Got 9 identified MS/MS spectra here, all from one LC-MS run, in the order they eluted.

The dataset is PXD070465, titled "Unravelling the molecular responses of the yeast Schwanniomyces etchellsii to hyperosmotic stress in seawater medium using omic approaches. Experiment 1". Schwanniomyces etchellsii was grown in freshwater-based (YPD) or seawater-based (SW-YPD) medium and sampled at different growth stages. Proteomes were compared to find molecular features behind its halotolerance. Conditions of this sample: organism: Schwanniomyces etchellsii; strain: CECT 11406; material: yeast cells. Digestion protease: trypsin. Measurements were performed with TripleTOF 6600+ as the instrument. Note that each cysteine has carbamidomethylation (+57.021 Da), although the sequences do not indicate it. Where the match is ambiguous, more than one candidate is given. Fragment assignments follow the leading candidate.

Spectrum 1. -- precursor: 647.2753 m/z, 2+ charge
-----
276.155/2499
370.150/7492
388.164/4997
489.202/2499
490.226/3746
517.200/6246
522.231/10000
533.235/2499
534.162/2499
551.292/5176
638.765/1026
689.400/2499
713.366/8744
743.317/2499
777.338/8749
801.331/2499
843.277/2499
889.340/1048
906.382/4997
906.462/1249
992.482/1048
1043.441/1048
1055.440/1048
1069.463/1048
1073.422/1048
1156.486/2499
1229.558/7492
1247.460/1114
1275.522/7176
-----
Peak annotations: 777.338 -> y6, 906.382 -> y7, 1043.441 -> y8, 522.231 -> y8 2+, 388.164 -> b3, 517.200 -> b4, 801.331 -> b6, 889.340 -> y7-NH3, 490.226 -> y8-CH4SO 2+, 370.150 -> b3-H2O, 638.765 -> prec-NH3 2+
Leading candidate: YSHEHFGM(+15.99)NR, probability 0.90
Formula: C55H76N18O17S; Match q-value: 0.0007

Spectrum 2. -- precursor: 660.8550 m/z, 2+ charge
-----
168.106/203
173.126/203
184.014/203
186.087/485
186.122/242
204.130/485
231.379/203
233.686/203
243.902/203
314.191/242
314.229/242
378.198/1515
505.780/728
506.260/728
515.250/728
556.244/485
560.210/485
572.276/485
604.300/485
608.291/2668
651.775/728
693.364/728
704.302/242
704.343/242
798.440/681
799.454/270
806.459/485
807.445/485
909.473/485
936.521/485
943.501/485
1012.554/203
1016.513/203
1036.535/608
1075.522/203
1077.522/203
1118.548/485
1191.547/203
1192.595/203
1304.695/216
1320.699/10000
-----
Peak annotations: 204.130 -> y2, 378.198 -> y4, 515.250 -> y5, 798.440 -> y8, 1036.535 -> y10, 186.087 -> b3, 693.364 -> b8, 806.459 -> b9, 943.501 -> b10, 186.122 -> y2-H2O, 1320.699 -> prec
Leading candidate: GGAVTHGLLHSSGK, probability 0.90
Formula: C56H93N19O18; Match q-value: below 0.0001

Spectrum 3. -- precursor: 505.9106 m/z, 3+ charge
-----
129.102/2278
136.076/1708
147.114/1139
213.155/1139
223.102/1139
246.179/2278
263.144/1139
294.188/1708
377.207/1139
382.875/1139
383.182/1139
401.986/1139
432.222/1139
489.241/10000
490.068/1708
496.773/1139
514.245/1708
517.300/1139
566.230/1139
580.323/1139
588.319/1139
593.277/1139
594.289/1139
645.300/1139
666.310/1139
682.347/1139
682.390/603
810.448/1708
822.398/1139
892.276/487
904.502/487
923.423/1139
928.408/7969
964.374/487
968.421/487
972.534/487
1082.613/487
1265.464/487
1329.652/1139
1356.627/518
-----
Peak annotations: 147.114 -> y1, 432.222 -> y5, 489.241 -> y6, 588.319 -> y7, 923.423 -> y10, 1329.652 -> y14, 383.182 -> b8 2+, 928.408 -> b9, 514.245 -> b10 2+, 129.102 -> y1-H2O, 136.076 -> Y immonium
Leading candidate: GEGHIVGDYVGGGGNK, probability 0.90
Formula: C64H98N20O23; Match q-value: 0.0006

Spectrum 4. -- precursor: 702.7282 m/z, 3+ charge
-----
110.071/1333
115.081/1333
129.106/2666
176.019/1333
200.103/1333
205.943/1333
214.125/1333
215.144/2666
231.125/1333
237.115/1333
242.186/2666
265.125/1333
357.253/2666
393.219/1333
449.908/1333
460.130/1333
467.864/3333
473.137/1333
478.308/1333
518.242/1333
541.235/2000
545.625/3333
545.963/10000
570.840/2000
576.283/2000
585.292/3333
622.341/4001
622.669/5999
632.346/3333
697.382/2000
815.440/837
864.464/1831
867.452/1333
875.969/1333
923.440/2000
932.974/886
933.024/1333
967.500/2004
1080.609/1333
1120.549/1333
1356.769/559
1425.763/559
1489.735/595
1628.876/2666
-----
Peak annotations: 357.253 -> y3, 1080.609 -> y10, 1356.769 -> y12, 1628.876 -> y16, 864.464 -> y17 2+, 622.341 -> y18 3+, 242.186 -> b2, 478.308 -> b4, 110.071 -> H immonium
Leading candidate: LKHVGTGGYLLTHDVASPLK, probability 0.90
Formula: C96H156N26O27; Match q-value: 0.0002

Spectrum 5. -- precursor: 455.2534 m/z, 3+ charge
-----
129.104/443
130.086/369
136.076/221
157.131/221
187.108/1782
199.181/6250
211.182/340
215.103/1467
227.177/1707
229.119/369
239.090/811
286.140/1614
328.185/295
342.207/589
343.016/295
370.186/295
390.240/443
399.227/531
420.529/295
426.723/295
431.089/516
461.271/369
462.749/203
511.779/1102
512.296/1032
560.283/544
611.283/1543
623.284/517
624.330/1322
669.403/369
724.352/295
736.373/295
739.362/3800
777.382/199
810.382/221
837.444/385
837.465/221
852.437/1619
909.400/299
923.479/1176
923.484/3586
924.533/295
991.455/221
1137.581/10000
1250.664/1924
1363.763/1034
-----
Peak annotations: 390.240 -> y3, 461.271 -> y4, 624.330 -> y5, 739.362 -> y6, 370.186 -> y6 2+, 852.437 -> y7, 426.723 -> y7 2+, 923.484 -> y8, 511.779 -> y9 2+, 1137.581 -> y10, 1250.664 -> y11, 227.177 -> b2, 342.207 -> b3, 130.086 -> y1-NH3, 187.108 -> y3-NH3 2+, 560.283 -> y10-H2O 2+, 199.181 -> a2, 215.103 -> internal DV, 229.119 -> internal ID, 286.140 -> internal DVA, 328.185 -> internal IDV, 399.227 -> internal IDVA, 136.076 -> Y immonium
Leading candidate: LIDVAIDYAKDK, probability 0.99
Formula: C62H102N14O20; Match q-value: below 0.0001

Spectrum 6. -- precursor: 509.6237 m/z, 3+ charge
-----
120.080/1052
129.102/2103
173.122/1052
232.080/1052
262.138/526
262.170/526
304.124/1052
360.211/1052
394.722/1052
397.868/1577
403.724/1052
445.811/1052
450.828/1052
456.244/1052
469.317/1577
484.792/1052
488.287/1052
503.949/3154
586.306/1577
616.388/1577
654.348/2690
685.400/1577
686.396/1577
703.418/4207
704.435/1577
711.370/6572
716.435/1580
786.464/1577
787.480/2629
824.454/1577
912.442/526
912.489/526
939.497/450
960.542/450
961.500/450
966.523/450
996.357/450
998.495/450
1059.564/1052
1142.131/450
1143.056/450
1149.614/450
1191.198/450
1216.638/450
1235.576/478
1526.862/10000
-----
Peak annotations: 654.348 -> y5, 711.370 -> y6, 824.454 -> y7, 456.244 -> y8 2+, 469.317 -> b4, 616.388 -> b5, 703.418 -> b6, 960.542 -> b9, 129.102 -> y1-H2O, 403.724 -> y7-H2O 2+, 685.400 -> b6-H2O, 686.396 -> b6-NH3, 503.949 -> prec-NH3 3+, 1526.862 -> prec, 488.287 -> internal NILF, 120.080 -> F immonium
Leading candidate: KNILFSIGSYKEK, probability 0.99
Formula: C71H115N17O20; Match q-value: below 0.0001

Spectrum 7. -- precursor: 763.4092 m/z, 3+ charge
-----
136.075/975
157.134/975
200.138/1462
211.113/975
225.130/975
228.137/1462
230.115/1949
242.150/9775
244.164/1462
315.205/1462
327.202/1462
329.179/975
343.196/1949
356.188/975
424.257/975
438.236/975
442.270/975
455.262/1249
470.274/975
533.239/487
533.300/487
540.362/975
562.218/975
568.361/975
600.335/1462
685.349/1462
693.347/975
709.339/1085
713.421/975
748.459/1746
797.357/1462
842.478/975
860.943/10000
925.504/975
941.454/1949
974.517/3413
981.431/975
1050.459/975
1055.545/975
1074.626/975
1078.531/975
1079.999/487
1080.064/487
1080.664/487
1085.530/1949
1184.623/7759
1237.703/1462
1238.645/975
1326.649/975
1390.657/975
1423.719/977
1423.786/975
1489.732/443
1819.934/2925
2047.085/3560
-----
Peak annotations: 1074.626 -> y10, 1237.703 -> y11, 1423.719 -> y13, 860.943 -> y16 2+, 1819.934 -> y17, 974.517 -> y18 2+, 2047.085 -> y19, 242.150 -> b2, 315.205 -> y3-NH3, 327.202 -> internal VQV, 424.257 -> internal VQVP, 455.262 -> internal QVQV, 136.075 -> Y immonium
Leading candidate: LQVQVPAEGEYTSVDQLVGKK, probability 0.90
Formula: C101H166N26O34; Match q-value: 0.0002
Further peaks fit a co-eluting peptide: SAAIVNEELGALDPK/2 at m/z 763.91, with 230.115 -> b3, 244.164 -> y2, 343.196 -> b4, 442.270 -> b5, 600.335 -> y6, 713.421 -> y7, 1055.545 -> b11, 1184.623 -> y11

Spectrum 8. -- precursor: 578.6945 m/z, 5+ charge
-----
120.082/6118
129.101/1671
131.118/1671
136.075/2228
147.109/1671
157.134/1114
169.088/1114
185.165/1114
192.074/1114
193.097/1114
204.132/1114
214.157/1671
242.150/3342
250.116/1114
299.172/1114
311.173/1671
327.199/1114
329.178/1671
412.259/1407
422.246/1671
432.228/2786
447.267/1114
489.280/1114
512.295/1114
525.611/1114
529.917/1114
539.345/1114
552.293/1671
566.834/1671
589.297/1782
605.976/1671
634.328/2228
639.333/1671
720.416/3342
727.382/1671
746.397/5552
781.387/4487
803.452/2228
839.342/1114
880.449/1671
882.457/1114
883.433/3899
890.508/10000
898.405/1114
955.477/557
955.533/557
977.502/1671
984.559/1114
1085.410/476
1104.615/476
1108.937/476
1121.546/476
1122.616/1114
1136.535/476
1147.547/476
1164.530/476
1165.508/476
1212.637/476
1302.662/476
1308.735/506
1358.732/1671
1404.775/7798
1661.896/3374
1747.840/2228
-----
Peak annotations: 204.132 -> y2, 432.228 -> y4, 634.328 -> y6, 781.387 -> y7, 880.449 -> y8, 977.502 -> y9, 883.433 -> b15 2+, 589.297 -> b15 3+, 129.101 -> y1-H2O, 1747.840 -> b15-H2O, 329.178 -> internal VTQ, 120.082 -> F immonium
Leading candidate: HNCRGEVEKLVDVTQFPVFTTPMGK, probability 0.90
Formula: C127H201N35O38S2; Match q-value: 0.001

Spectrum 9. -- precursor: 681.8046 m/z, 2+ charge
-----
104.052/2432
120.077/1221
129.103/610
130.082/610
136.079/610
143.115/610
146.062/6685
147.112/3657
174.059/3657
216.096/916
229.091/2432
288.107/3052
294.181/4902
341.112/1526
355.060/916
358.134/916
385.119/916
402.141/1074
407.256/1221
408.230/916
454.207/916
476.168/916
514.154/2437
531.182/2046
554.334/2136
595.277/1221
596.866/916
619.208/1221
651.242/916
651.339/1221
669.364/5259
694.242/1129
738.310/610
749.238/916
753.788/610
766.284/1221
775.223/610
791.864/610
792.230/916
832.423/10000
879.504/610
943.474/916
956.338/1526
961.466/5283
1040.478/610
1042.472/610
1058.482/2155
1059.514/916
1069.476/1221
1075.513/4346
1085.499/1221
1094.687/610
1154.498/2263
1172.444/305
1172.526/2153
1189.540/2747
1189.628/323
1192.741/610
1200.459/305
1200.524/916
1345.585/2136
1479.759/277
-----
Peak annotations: 147.112 -> y1, 294.181 -> y2, 554.334 -> y4, 669.364 -> y5, 832.423 -> y6, 961.466 -> y7, 1075.513 -> y8, 1189.540 -> y9, 595.277 -> y9 2+, 174.059 -> b1, 402.141 -> b3, 531.182 -> b4, 694.242 -> b5, 956.338 -> b7, 129.103 -> y1-H2O, 651.339 -> y5-H2O, 943.474 -> y7-H2O, 1058.482 -> y8-NH3, 1172.526 -> y9-NH3, 385.119 -> b3-NH3, 514.154 -> b4-NH3, 146.062 -> a1, 229.091 -> internal NN, 358.134 -> internal NNE, 408.230 -> internal FLF, 104.052 -> M immonium, 136.079 -> Y immonium
Leading candidate: (+42.01)-MNNEYDFLFK, probability 0.99
Formula: C63H87N13O19S; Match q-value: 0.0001